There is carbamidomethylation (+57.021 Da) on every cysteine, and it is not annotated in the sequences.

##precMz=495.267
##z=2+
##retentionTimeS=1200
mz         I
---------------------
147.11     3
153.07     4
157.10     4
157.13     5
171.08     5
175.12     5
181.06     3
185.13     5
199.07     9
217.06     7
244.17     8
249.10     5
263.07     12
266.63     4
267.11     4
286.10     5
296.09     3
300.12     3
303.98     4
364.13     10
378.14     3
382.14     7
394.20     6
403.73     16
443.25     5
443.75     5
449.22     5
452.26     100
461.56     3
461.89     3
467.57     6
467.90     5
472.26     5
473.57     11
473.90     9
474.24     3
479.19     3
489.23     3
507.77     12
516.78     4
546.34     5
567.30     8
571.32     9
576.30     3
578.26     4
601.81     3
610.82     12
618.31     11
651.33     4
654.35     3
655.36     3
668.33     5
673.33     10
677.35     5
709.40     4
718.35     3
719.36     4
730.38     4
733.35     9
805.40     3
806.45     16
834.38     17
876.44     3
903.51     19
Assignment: LAQTSDINK
Confidence: 0.90
Mods: none
Bonds covered: 5 of 8
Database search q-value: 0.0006
Source protein: Rho GTPase-activating protein 17 (ARHGAP17, F1N458)
Location: 385-393
Species: Bos taurus
Neutral mass: 988.519 Da
Order not fixed by the main ion series: S5-N8
Explained peaks: y_7-H2O 2+ (394.20), y_6 (677.35), b_2 (185.13), a_2 (157.13), y_5 (576.30), y_1 (147.11), y_8 (876.44), y_7 (805.40)

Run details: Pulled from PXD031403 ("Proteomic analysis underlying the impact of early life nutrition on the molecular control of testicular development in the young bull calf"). Source species: Bos taurus. Digest: trypsin. The instrument was Q Exactive, and the fragmentation method was HCD.